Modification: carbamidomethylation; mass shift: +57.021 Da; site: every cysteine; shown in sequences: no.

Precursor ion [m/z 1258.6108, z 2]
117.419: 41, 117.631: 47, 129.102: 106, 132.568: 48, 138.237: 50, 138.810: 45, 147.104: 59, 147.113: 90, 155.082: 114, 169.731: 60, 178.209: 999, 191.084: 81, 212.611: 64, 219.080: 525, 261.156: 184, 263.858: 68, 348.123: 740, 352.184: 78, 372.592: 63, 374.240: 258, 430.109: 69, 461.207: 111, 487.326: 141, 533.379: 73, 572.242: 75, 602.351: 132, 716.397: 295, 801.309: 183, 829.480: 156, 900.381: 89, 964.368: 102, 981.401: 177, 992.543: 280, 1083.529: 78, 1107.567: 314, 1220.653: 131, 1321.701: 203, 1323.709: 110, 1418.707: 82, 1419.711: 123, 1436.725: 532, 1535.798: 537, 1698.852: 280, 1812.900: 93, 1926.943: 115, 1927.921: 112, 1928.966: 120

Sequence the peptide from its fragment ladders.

From precursor m/z 1258.6108 and charge 2+, the neutral mass comes to 2515.207 Da.

y series read C-terminus first; origin at water plus a proton (19.018):
y1 147.113: +128.095 = K
y2 261.156: +114.043 = N
y3 374.240: +113.084 = L/I
y4 487.326: +113.086 = L/I
y5 602.351: +115.025 = D
y6 716.397: +114.046 = N
y7 829.480: +113.083 = L/I
y8 992.543: +163.063 = Y
y9 1107.567: +115.024 = D
y10 1220.653: +113.086 = L/I
y11 1321.701: +101.048 = T
y12 1436.725: +115.024 = D
y13 1535.798: +99.073 = V
y14 1698.852: +163.054 = Y
y15 1812.900: +114.048 = N
y16 1926.943: +114.043 = N
From the last y ion up to MH+: 589.27 = a stretch that the mass alone does not identify

The b ions, taken from the N-terminus, build up from a proton (1.007):
b2 219.080: +218.073 = perhaps A + M(+15.99), or M + S (order unknown)
b3 348.123: +129.043 = E
b4 461.207: +113.084 = L/I
b 981.401: +520.194 = a stretch that the mass alone does not identify

Joining the ladders at b 461.207 and y 1926.943: 129.07 = E

These singly charged ions give only part of the sequence: {218.073}ELENNYVDTLDYLNDLLNK. I and L are not distinguished.

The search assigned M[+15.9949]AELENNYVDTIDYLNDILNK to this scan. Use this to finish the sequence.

M[+15.9949]A weighs 218.073, for the gap of 218.073.
Total: 2515.179 Da calculated, 2515.207 Da from the precursor.

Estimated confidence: fairly confident, 90%
Ion assignments: 129.102 is y(1)-18; 147.113 is y(1); 155.082 is b(2)-64; 191.084 is a(2); 219.080 is b(2); 261.156 is y(2); 348.123 is b(3); 374.240 is y(3); 461.207 is b(4); 487.326 is y(4); 572.242 is b(5)-18; 602.351 is y(5); 716.397 is y(6); 801.309 is b(7)-17; 829.480 is y(7); 964.368 is b(8)-17; 981.401 is b(8); 992.543 is y(8); 1107.567 is y(9); 1220.653 is y(10); 1321.701 is y(11); 1418.707 is y(12)-18; 1419.711 is y(12)-17; 1436.725 is y(12); 1535.798 is y(13); 1698.852 is y(14); 1812.900 is y(15); 1926.943 is y(16); 1927.921 is y(16) isotope